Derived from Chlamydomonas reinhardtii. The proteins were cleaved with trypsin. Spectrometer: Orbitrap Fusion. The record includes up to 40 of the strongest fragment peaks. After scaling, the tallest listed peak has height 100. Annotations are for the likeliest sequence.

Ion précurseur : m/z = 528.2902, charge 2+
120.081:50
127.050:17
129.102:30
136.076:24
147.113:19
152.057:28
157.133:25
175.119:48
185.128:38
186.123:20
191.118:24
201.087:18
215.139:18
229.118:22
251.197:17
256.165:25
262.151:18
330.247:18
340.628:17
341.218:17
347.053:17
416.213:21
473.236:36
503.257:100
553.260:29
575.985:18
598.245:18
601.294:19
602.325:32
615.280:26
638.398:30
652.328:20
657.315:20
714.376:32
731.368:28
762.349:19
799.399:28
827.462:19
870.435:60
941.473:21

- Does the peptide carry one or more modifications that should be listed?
  No, there is none to report.

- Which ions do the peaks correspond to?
  - 147.113: y1
- 416.213: y4
- 473.236: y5
- 601.294: y6
- 714.376: y7
- 827.462: y8
- 229.118: b2
- 129.102: y1-H2O
- 186.123: y2-H2O

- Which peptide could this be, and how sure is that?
  IDILQGPDGK
Reliability: 99%
Also possible: none close

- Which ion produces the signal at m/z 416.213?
  The peak at m/z 416.213 is the ion y4, which here means the last 4 residues (PDGK), charge 1+.

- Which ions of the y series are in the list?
  y1, y4, y5, y6, y7 and y8.

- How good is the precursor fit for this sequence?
  By calculation the m/z is 528.2902, which means an error of 0.0 ppm.

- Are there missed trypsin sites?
  No missed sites.